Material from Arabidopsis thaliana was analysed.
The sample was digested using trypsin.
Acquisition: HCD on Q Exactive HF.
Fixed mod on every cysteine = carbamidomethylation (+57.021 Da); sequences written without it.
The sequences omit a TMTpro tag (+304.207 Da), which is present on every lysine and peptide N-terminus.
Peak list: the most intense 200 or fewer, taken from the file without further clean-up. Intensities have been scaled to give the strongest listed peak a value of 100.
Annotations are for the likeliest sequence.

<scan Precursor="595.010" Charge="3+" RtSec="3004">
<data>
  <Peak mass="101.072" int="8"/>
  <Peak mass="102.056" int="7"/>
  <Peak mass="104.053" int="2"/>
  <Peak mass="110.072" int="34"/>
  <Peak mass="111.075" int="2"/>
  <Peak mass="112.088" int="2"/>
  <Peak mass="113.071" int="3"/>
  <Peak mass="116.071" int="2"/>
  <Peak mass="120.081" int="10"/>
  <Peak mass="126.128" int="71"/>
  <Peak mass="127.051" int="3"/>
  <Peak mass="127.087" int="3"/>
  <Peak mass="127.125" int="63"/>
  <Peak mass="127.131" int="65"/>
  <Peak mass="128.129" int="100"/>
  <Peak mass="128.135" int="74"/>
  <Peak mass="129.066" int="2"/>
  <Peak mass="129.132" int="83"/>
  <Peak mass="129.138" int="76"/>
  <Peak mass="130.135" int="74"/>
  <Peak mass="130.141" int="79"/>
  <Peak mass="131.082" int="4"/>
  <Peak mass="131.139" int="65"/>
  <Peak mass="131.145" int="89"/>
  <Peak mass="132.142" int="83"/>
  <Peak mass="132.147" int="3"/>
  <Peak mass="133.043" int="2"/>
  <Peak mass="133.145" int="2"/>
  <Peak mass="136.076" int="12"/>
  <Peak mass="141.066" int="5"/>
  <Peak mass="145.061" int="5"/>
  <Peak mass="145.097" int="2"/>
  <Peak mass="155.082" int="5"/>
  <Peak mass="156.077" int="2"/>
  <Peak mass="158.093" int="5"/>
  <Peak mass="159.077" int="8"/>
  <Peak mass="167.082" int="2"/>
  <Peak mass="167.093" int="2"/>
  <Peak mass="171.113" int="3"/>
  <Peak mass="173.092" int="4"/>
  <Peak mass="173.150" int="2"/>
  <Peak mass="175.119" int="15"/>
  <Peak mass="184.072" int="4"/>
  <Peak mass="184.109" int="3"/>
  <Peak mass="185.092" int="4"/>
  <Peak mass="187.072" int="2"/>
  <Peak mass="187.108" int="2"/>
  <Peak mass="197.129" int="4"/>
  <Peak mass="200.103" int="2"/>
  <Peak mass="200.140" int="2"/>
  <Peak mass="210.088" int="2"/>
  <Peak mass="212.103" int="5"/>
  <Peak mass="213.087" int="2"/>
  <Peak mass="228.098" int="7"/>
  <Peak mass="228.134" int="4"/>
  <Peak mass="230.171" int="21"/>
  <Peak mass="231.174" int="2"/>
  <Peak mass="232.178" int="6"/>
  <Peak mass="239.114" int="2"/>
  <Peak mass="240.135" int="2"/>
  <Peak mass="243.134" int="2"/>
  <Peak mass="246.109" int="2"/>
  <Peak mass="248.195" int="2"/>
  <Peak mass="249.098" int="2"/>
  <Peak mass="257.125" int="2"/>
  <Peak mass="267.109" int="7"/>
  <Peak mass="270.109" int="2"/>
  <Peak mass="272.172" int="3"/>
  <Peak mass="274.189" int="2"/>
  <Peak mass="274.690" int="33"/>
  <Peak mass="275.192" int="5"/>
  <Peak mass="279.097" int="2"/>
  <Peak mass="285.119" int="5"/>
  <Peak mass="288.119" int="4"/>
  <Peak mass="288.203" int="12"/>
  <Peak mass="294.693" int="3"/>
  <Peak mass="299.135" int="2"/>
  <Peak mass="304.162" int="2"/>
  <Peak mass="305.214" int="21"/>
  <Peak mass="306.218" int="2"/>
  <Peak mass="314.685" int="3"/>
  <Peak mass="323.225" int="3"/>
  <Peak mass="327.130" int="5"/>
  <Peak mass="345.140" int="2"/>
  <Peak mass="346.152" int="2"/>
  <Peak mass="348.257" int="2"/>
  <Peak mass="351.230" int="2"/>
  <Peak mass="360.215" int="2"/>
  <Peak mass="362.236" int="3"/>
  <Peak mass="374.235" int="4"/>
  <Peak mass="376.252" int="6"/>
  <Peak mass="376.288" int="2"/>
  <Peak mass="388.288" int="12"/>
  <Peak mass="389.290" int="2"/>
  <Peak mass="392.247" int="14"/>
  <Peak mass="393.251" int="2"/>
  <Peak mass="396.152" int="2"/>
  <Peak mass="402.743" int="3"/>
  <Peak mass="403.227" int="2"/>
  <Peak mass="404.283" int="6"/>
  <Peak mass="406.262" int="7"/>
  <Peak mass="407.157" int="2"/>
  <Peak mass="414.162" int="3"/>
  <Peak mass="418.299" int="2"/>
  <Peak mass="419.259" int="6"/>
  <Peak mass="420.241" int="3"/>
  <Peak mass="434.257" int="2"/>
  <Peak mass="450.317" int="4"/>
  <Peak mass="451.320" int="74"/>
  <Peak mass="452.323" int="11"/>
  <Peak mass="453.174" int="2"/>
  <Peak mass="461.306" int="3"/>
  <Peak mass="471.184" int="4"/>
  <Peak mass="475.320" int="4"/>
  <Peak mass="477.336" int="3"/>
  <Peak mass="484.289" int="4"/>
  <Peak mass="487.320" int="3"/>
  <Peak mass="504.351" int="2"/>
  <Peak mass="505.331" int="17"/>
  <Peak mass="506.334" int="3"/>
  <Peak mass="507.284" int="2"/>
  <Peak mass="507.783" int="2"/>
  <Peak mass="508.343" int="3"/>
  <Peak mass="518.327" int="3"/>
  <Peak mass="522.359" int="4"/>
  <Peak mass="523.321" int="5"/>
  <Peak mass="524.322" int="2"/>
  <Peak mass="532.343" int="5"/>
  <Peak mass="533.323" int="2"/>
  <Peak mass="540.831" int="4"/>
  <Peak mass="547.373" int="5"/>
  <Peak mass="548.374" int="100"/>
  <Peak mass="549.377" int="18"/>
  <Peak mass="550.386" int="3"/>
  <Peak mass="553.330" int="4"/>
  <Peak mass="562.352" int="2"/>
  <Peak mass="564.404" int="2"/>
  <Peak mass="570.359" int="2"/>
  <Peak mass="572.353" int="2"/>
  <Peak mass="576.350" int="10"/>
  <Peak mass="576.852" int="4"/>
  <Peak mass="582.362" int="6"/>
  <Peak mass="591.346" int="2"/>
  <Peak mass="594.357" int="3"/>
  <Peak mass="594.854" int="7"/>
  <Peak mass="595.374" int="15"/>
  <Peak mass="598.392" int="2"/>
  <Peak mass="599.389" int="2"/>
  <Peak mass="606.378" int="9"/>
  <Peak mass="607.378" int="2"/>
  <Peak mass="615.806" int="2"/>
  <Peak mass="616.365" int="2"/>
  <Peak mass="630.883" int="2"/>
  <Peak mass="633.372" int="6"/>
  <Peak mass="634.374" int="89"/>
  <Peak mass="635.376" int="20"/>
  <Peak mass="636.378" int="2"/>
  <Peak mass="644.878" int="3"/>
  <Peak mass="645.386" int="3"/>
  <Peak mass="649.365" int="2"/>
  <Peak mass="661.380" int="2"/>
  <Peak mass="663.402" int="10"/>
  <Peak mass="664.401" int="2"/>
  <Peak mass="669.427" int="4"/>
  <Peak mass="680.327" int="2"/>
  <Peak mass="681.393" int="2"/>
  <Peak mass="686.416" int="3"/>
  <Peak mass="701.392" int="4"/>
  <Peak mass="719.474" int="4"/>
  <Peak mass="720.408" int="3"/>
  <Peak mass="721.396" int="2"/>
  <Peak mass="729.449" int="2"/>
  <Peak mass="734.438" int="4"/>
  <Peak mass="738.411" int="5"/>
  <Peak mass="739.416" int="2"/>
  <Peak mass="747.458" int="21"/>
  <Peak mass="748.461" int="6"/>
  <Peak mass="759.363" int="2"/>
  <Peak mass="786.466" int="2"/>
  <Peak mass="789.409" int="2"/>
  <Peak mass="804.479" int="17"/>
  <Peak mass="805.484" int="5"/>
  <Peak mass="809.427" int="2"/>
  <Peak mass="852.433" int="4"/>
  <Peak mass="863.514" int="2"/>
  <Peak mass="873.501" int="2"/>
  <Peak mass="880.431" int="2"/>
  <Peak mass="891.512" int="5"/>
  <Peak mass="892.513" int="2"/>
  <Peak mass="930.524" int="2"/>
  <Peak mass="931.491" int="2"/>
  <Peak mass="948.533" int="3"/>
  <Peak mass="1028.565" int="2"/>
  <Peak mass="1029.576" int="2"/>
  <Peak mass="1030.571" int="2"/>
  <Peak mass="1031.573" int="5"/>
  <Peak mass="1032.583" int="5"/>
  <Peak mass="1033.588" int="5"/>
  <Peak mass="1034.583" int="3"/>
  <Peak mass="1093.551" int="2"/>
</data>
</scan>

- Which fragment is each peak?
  {"451.320": "y(1) +K", "548.374": "y(2) +P", "274.690": "y(2)^2+", "663.402": "y(3) +D", "734.438": "y(4) +A", "392.247": "b(1) +S", "505.331": "b(2) +L", "634.374": "b(3) +E", "747.458": "b(4) +I", "804.479": "b(5) +G", "891.512": "b(6) +S", "948.533": "b(7) +G", "645.386": "y(3)-H2O", "487.320": "b(2)-H2O", "616.365": "b(3)-H2O", "729.449": "b(4)-H2O", "786.466": "b(5)-H2O", "873.501": "b(6)-H2O", "930.524": "b(7)-H2O", "1031.573": "b(8)-H2O", "477.336": "a(2)", "606.378": "a(3)", "863.514": "a(6)", "127.051": "internal GS-H2O", "131.082": "internal GT-CO", "141.066": "internal GT-H2O", "145.061": "internal GS", "145.097": "internal TA-CO", "155.082": "internal TA-H2O", "159.077": "internal GT", "171.113": "internal IG", "173.092": "internal TA", "185.092": "internal DP-CO", "187.072": "internal AD", "213.087": "internal DP", "228.098": "internal SGT-H2O", "243.134": "internal LE", "246.109": "internal SGT", "270.109": "internal TAD-H2O", "288.119": "internal TAD", "345.140": "internal GTAD", "102.056": "imm E", "305.214": "cleaved tag", "126.128": "reporter ion", "127.125": "reporter ion", "127.131": "reporter ion", "128.129": "reporter ion", "128.135": "reporter ion", "129.132": "reporter ion", "129.138": "reporter ion", "130.135": "reporter ion", "130.141": "reporter ion", "131.139": "reporter ion", "131.145": "reporter ion", "132.142": "reporter ion", "132.147": "reporter ion", "133.145": "reporter ion", "275.192": "y(2)^2+ iso1", "306.218": "cleaved tag iso1", "393.251": "b(1) iso1", "452.323": "y(1) iso1", "506.334": "b(2) iso1", "549.377": "y(2) iso1", "607.378": "a(3) iso1", "635.376": "b(3) iso1", "636.378": "b(3) iso2", "664.401": "y(3) iso1", "748.461": "b(4) iso1", "805.484": "b(5) iso1", "892.513": "b(6) iso1", "1032.583": "b(8)-H2O iso1", "1033.588": "b(8)-H2O iso2", "1034.583": "b(8)-H2O iso3"}

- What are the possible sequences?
  1. SLEIGSGTADPK, 99%